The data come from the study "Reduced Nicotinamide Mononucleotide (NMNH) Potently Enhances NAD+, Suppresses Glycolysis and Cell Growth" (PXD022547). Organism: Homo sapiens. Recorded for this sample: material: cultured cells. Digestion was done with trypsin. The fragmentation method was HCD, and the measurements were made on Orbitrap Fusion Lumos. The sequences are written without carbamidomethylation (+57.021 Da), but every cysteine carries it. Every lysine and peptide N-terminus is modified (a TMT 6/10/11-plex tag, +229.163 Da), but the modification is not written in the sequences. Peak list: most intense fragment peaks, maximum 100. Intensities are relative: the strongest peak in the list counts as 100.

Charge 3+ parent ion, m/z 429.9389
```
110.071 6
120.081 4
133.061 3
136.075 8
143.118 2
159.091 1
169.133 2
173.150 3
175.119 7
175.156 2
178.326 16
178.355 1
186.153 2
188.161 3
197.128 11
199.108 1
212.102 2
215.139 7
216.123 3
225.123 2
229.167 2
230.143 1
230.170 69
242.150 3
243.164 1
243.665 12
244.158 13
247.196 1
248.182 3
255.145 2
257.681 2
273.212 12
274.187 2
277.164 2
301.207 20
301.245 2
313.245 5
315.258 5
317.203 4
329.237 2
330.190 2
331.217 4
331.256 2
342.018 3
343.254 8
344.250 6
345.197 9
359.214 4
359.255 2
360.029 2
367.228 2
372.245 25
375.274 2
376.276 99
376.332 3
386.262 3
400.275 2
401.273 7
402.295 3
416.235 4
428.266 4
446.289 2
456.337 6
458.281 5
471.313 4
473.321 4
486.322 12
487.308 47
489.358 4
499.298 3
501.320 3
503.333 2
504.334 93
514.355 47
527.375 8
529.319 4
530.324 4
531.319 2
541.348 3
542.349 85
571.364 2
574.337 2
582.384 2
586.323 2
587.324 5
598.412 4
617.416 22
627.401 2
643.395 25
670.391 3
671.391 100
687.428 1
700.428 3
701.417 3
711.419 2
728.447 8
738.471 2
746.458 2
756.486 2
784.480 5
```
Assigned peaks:
671.391	b5
376.276	y1
504.334	y2
542.349	b4
230.170	cleaved tag
487.308	y2-17
514.355	a4
372.245	b2
643.395	a5
617.416	y3
301.207	b1
244.158	y2-17^2
486.322	y2-18
273.212	a1
728.447	y4-18
401.273	a3
344.250	a2
784.480	b6
242.150	internal IQ
746.458	y4
756.486	a6
Top candidate: AAGIEIQK 0.98
Mods: only the fixed ones
Molecular formula: C52[13C]8H104N12[15N]2O16
Intensity explained: 71%
Backbone bonds with an ion: 6 of 7
Protein match: Cell division cycle 5-like protein (CDC5L, Q99459)
Residues: 193-200
Precursor neutral mass: 1286.795 Da